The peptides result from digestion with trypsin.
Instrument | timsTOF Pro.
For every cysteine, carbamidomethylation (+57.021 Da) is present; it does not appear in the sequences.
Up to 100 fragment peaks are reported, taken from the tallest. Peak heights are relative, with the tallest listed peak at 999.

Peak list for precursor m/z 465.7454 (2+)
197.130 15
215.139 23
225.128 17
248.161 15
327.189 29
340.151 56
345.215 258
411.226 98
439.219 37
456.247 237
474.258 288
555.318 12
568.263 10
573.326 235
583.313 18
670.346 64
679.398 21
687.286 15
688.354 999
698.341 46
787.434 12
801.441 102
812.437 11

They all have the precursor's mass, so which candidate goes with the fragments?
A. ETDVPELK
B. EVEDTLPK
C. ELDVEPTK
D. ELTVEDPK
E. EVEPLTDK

Candidate C: ELDVEPTK.

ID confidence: firm
What each peak is: a2 at 215.139, y2 at 248.161, b3-H2O at 340.151, y3 at 345.215, b4-H2O at 439.219, y4-H2O at 456.247, y4 at 474.258, y5-H2O at 555.318, b5-H2O at 568.263, y5 at 573.326, y6-H2O at 670.346, y6 at 688.354, y7 at 801.441